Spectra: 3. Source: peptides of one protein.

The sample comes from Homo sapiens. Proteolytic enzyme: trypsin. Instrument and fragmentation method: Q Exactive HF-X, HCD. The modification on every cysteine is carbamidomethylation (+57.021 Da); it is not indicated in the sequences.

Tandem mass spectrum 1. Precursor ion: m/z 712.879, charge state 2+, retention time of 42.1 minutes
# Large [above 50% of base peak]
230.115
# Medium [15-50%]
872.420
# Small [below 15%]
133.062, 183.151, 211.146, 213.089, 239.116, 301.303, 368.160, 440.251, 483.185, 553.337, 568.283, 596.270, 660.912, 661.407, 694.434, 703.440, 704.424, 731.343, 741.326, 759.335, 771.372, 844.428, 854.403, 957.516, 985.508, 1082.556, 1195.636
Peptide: THEDLYIIPIPN, 0.99
Fragment assignments: y1 133.06; internal IP-CO 183.15; internal IP 211.15; y2-NH3 213.09; y2 230.12; b2 239.12; b3 368.16; y4 440.25; b4 483.19; y5 553.34; b5 596.27; a6 731.34; b6-H2O 741.33; b6 759.34; a7 844.43; b7-H2O 854.40; b7 872.42; a8 957.52; b8 985.51; b9 1082.56; b10 1195.64

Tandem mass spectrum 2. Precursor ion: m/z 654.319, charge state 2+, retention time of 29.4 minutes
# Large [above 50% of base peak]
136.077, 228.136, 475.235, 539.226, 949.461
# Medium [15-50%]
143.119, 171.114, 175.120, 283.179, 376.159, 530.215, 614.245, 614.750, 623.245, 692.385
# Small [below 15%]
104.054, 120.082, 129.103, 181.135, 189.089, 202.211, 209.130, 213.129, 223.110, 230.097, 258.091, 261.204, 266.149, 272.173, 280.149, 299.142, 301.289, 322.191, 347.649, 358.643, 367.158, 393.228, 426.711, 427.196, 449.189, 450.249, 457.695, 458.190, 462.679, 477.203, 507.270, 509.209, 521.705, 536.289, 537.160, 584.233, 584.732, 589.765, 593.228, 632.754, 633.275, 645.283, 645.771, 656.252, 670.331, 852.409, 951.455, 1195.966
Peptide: GLGMPCGVYTPR, 0.99
Fragment assignments: Imm-M 104.05; Imm-Y 136.08; a2 143.12; b2 171.11; y1 175.12; b3 228.14; internal PC-CO 230.10; internal PC 258.09; y2 272.17; y7^2 426.71; y8^2 475.24; y4 536.29; y7 852.41; y8 949.46

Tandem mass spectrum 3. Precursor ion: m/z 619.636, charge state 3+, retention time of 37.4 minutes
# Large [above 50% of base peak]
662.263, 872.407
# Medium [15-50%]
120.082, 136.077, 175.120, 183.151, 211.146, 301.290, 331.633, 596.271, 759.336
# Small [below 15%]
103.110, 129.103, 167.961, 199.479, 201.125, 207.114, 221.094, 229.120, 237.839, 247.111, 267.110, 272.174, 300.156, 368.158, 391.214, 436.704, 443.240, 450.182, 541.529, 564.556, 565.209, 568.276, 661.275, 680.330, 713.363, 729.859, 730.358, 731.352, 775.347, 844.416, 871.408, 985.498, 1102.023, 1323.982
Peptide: THEDLYIIPIPN(deam)CDR, 0.99
Fragment assignments: Imm-Y 136.08; y1 175.12; internal IP-CO 183.15; internal DL-CO 201.13; internal IP 211.15; internal DL 229.12; internal HE 267.11; y5^2 331.63; b3 368.16; y7^2 436.70; y3 450.18; y4 565.21; a5 568.28; b5 596.27; y5 662.26; b6 759.34; y6 775.35; b7 872.41; b8 985.50

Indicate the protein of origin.
Insulin-like growth factor-binding protein 4 (IGFBP4, P22692).

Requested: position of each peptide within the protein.
GLGMPCGVYTPR (62-73), THEDLYIIPIPN (192-203), THEDLYIIPIPNCDR (192-206).

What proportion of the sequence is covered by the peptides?
27 of 258 residues, which is 10%.